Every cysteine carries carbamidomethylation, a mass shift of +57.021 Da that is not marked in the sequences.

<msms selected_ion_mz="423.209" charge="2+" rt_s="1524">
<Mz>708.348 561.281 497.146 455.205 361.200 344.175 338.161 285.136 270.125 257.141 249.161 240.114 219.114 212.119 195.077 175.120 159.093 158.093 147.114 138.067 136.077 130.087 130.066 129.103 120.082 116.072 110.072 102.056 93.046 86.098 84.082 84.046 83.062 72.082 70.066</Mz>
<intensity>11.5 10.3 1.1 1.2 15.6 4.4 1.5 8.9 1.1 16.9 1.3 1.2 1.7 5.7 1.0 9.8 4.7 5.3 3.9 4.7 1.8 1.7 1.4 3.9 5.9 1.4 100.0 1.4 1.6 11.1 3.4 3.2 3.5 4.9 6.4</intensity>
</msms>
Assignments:
mz,ion
147.114,y1
561.281,y5
708.348,y6
285.136,b2
129.103,y1-H2O
130.087,y1-NH3
257.141,a2
70.066,Imm-P
84.046,Imm-E-H2O
84.082,Imm-K-NH3
102.056,Imm-E
110.072,Imm-H
120.082,Imm-F
Best candidate: HFETPSK - 0.75
Neutral mass: 844.403 Da

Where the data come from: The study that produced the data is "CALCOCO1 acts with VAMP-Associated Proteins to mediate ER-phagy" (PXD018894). The sample was obtained from Homo sapiens. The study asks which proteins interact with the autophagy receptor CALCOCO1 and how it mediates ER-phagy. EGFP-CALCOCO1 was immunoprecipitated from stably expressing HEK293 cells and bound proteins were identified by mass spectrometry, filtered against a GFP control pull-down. The sample: strain: Flp-In T-REx HEK293; material: cell lysate; genotype: stable expression of EGFP-CALCOCO1; treatment: bait: EGFP-CALCOCO1; extract: GFP immunoprecipitate. Protease: trypsin. The fragmentation method was HCD, and the measurements were made on Q Exactive.